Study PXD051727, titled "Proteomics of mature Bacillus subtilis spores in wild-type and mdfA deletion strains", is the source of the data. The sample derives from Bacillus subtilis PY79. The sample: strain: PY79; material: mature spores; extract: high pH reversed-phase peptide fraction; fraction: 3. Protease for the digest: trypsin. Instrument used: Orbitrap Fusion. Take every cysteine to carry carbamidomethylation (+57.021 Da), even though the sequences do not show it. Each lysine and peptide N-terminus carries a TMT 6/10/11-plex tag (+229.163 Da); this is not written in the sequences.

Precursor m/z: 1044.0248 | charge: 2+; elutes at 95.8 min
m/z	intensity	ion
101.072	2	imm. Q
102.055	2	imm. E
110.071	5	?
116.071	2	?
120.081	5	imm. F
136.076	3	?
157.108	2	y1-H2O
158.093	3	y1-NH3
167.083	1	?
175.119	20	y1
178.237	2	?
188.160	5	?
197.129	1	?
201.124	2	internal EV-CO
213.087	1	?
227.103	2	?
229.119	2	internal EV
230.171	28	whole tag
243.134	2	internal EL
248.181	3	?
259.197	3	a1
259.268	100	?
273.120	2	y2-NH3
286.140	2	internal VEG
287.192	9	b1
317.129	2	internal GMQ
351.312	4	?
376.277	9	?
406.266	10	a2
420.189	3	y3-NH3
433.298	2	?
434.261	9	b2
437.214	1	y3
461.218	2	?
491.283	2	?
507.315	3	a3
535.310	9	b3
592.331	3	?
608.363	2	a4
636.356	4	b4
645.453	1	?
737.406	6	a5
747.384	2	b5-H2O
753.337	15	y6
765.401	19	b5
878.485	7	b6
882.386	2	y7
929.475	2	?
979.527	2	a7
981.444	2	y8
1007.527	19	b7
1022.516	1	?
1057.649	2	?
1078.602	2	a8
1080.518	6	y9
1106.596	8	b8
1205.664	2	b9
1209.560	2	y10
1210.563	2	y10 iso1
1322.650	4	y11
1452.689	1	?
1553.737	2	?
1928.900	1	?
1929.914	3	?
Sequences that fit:
* GFTTELEVVEGMQFDR (0.99)
Modifications: only the fixed ones
Precursor error: +5.1 ppm
Share of listed intensity explained: 58%
Cleavages seen: 12 of 15
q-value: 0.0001
Residues the ladder does not order: G11-Q13, F14-D15